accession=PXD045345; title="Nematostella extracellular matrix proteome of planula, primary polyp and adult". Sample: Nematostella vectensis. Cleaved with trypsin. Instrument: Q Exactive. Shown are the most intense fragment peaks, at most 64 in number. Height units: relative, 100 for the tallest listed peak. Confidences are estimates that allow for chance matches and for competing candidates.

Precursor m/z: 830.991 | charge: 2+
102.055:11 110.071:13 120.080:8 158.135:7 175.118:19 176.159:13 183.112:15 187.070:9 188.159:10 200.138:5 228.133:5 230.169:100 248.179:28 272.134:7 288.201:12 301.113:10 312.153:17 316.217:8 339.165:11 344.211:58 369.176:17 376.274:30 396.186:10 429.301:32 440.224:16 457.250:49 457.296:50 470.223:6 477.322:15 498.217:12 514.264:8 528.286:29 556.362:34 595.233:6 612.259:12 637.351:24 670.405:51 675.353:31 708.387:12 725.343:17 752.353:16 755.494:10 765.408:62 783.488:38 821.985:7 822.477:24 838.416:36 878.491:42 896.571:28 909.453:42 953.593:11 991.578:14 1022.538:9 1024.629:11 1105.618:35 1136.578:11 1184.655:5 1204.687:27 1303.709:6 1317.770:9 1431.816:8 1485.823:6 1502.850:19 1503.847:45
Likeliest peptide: (tmt)-NIVNLLGAC(cam)TK(tmt) 0.99
Modified residues: a TMT 6/10/11-plex tag on the N-terminus, carbamidomethylation on C9 and a TMT 6/10/11-plex tag on K11 | Elemental formula: C67[13C]8H131N17[15N]2O20S | Monoisotopic mass: 1659.9748 Da | Share of listed intensity explained: 56% | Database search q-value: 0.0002 | Order not fixed by the main ion series: none
Ion assignments:
y1: 376.274
y2: 477.322
y3: 637.351
y4: 708.387
y5: 765.408
y6: 878.491
y7: 991.578
y8: 1105.618
y9: 1204.687
y10: 1317.770
b1: 344.211
b2: 457.296
b3: 556.362
b4: 670.405
b5: 783.488
b6: 896.571
b7: 953.593
b8: 1024.629
b9: 1184.655
a1: 316.217
a2: 429.301
a5: 755.494
precursor-H2O 2+: 821.985
precursor-NH3 2+: 822.477
int(NL-CO): 200.138
int(NL): 228.133
tag ion: 230.169